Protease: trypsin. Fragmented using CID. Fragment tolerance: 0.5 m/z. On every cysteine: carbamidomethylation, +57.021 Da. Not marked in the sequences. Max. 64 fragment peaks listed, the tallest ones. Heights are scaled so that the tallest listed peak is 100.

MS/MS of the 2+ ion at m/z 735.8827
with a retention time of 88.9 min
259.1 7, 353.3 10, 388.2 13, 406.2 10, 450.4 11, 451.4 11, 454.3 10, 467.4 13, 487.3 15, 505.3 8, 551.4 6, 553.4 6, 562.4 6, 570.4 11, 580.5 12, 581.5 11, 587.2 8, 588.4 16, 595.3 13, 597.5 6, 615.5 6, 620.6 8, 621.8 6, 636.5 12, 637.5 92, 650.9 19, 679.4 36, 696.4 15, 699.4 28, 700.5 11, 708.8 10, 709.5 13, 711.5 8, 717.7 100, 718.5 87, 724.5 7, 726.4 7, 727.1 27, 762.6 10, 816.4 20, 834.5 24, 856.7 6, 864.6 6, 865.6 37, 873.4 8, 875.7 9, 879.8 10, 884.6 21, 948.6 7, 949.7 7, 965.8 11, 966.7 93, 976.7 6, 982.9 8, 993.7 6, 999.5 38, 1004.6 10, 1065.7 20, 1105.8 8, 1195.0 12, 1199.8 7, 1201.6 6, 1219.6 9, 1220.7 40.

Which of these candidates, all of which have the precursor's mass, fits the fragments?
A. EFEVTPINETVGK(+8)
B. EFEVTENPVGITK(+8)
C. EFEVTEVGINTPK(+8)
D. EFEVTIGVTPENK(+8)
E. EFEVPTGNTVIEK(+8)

EFEVTEVGINTPK(+8), option C. The number of matched b and y ions is 8 for A, 7 for B, 14 for C, 9 for D and 7 for E.

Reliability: near certain
Peak labels: {"b2-18": 259.1, "y3": 353.3, "b3-18": 388.2, "b3": 406.2, "y4-17": 450.4, "y4": 467.4, "b4-18": 487.3, "b4": 505.3, "y5-18": 562.4, "y5": 580.5, "b5-18": 588.4, "y6": 637.5, "precursor-18(2+)": 727.1, "b7": 834.5, "y8": 865.6, "y9-18": 948.6, "y9": 966.7, "b9": 1004.6, "y10": 1065.7, "b11-18": 1201.6, "b11": 1219.6}